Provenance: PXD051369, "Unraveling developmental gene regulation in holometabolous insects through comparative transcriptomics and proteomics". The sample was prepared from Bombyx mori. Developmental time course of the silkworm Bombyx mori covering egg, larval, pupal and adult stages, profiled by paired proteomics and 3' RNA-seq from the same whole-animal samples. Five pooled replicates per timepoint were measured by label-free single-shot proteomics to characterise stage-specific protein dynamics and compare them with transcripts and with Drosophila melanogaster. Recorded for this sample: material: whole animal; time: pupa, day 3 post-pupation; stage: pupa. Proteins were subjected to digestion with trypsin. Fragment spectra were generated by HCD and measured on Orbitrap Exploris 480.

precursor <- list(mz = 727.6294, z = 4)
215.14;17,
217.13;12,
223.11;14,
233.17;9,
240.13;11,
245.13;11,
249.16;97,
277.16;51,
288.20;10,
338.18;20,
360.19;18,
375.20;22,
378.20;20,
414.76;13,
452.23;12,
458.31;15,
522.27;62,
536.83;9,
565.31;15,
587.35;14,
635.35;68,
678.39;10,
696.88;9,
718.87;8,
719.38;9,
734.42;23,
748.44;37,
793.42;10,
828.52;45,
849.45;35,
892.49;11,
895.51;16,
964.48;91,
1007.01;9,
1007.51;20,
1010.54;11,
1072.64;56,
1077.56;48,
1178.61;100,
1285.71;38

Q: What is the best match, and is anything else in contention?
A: TVHNILDVDKDGLISYNDFLLFAER (very strong)

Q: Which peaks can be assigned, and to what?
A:
| m/z | ion |
|---|---|
| 635.35 | y5 |
| 522.27 | y4 |
| 748.44 | y6 |
| 375.20 | y3 |
| 338.18 | b3 |
| 1007.51 | b9 |
| 895.51 | y7 |
| 565.31 | b5 |
| 452.23 | b4 |
| 892.49 | b8 |
| 1010.54 | y8 |
| 678.39 | b6 |
| 793.42 | b7 |
| 1007.01 | b18++ |

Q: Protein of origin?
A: EF-hand domain-containing protein (A0A8R2AKB0), residues 116 to 140.